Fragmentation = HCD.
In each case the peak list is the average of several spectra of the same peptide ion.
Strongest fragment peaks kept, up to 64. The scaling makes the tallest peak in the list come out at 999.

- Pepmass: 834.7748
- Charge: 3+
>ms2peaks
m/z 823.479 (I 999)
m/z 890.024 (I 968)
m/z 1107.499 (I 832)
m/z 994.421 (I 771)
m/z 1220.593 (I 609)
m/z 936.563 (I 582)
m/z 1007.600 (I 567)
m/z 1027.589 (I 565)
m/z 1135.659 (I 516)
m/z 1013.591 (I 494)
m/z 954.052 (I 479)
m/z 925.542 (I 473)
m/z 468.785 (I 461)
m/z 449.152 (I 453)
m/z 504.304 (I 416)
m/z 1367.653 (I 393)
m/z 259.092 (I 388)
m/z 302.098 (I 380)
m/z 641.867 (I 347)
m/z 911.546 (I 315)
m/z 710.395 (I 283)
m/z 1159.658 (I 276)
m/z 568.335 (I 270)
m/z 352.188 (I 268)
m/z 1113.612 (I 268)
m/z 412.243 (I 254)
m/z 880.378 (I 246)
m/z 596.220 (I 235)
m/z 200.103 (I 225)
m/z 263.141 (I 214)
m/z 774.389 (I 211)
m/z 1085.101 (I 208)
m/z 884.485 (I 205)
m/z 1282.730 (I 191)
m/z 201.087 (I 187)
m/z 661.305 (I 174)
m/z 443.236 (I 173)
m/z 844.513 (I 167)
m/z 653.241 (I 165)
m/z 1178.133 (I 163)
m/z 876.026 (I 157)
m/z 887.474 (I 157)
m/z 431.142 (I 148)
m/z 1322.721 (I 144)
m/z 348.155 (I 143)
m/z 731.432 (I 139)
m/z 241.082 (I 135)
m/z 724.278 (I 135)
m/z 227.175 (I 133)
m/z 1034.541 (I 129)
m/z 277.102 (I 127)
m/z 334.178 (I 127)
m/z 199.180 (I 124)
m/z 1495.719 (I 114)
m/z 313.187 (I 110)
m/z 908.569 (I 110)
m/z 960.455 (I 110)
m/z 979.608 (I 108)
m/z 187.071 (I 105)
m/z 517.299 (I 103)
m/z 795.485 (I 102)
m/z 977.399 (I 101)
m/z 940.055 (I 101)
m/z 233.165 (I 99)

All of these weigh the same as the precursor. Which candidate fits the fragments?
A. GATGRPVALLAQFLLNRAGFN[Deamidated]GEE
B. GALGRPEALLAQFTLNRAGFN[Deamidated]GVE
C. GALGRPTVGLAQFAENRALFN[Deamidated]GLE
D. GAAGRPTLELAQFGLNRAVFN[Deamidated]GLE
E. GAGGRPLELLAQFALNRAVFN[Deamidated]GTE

A = GATGRPVALLAQFLLNRAGFN[Deamidated]GEE. Series b and y, matched ions: 30 for A, 1 for B, 2 for C, 2 for D and 2 for E.

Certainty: 99%
Annotation:
y2 277.102
y4 449.152
y5 596.220
y6 653.241
y7 724.278
y8 880.378
y9 994.421
y10 1107.499
y11 1220.593
y12 1367.653
y13 1495.719
b5 443.236
b8 710.395
b9 823.479
b9^2+ 412.243
b10 936.563
b10^2+ 468.785
b11 1007.600
b11^2+ 504.304
b12 1135.659
b12^2+ 568.335
b13 1282.730
b13^2+ 641.867
b17^2+ 890.024
b18^2+ 925.542
b19^2+ 954.052
b20^2+ 1027.589
b21^2+ 1085.101
b22^2+ 1113.612
b23^2+ 1178.133
y2-H2O 259.092
y4-H2O 431.142
y9-NH3 977.399
a9 795.485
a10 908.569
a11 979.608
int GE 187.071
int LL-CO 199.180
int AQ 200.103
int LL 227.175
int N[Deamidated]GE 302.098
int LAQ 313.187